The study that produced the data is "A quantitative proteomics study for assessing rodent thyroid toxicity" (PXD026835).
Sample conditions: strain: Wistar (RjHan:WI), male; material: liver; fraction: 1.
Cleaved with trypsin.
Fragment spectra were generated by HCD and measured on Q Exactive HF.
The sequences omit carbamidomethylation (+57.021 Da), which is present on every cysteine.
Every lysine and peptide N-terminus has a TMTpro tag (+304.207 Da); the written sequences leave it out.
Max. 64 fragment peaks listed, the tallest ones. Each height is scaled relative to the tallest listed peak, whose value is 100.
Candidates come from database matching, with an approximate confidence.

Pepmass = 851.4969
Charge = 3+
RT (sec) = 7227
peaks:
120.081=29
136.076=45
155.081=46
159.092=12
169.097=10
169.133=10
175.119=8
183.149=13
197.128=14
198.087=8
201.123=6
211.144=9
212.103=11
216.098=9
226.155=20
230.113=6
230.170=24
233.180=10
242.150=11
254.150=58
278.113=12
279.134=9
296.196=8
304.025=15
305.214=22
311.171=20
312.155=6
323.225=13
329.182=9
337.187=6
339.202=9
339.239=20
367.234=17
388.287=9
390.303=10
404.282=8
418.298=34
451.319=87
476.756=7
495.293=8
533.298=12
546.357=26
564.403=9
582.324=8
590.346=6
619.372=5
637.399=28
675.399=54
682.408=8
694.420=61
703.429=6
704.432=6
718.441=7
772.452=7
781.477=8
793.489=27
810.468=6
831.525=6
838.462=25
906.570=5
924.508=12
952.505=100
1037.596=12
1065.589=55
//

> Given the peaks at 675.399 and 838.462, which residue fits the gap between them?
With a residue mass of 163.063, tyrosine (Y) matches the gap of 163.063.

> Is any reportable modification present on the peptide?
The answer is no.

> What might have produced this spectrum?
#1 LQEYNIPGVIQSLVGWK (confidence 0.99)

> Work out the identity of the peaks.
Imm-Y 136.076
PG internal 155.081
Imm-W 159.092
IP-CO internal 183.149
QS-H2O internal 198.087
SL internal 201.123
IP internal 211.144
QS internal 216.098
IQ internal 242.150
PGV internal 254.150
YN internal 278.113
whole tag 305.214
IQS-H2O internal 311.171
IQS internal 329.182
y3-NH3++ 339.202
IPGV internal 367.234
a1 390.303
b1 418.298
y1 451.319
PGVIQ internal 495.293
b2 546.357
PGVIQS internal 582.324
y2 637.399
b3 675.399
y3 694.420
y4 793.489
a4 810.468
b4 838.462
y5 906.570
a5 924.508
b5 952.505
a6 1037.596
b6 1065.589

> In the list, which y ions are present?
y1, y2, y3, y4 and y5.